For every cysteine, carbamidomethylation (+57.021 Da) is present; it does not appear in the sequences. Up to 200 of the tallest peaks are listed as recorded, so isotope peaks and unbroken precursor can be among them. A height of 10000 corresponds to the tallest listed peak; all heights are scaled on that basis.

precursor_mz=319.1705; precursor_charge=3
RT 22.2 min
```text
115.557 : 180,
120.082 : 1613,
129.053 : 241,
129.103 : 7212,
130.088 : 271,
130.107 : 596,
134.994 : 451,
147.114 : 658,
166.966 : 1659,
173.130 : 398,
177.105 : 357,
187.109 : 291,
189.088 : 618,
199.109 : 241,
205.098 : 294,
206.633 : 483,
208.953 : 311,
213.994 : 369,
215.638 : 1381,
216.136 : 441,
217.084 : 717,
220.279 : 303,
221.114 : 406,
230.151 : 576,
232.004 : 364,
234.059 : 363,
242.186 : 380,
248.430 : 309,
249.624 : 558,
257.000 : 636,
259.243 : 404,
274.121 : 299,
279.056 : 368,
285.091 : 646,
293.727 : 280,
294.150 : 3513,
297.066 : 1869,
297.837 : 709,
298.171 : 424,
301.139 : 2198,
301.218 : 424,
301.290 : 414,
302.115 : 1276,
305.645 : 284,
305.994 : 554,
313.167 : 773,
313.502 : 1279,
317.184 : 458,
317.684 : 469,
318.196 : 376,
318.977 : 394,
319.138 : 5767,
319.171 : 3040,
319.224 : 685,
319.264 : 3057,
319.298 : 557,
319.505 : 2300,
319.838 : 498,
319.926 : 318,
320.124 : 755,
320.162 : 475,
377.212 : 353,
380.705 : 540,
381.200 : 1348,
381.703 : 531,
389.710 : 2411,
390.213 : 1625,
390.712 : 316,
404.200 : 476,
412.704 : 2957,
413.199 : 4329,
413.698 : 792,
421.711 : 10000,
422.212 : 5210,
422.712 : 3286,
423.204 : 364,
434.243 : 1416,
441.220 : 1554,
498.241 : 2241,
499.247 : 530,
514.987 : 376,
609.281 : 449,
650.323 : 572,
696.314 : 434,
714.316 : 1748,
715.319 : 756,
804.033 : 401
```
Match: LKSEGFM(ox)K
Match probability: 0.99
Alternative assignments: none
Molecular formula: C42H70N10O13S; Calculated monoisotopic mass: 954.4845 Da; Share of listed intensity explained: 61%; Bond coverage: 6 of 7; From protein: Kinase D-interacting substrate of 220 kDa (KIDINS220, Q9ULH0); Protein positions: 736-743
Fragment annotation: 421.711 (y7++), 129.103 (y1-H2O), 422.212 (y7++ isotope), 413.199 (y7-NH3++), 294.150 (y2), 422.712 (y7++ 2nd isotope), 319.171 (precursor+++), 412.704 (y7-H2O++), 389.710 (y7-CH4SO++), 498.241 (y4), 714.316 (y6), 390.213 (y7-CH4SO++ isotope), 120.082 (imm F), 441.220 (y3), 434.243 (y4-CH4SO), 413.698 (y7-NH3++ isotope), 313.167 (precursor-H2O+++), 715.319 (y6 isotope), 217.084 (int. SE), 297.837 (precursor-CH4SO+++), 147.114 (y1), 189.088 (int. SE-CO), 130.107 (y1-H2O isotope), 230.151 (y2-CH4SO), 650.323 (y6-CH4SO), 249.624 (y4++), 499.247 (y4 isotope), 216.136 (int. KS), 298.171 (precursor-CH4SO+++ isotope), 221.114 (y3++), 242.186 (b2), 177.105 (int. GF-CO), 390.712 (y7-CH4SO++ 2nd isotope), 205.098 (int. GF), 130.088 (y1-NH3)

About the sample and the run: Organism: Homo sapiens. Protease: trypsin. Fragment ions were generated by HCD.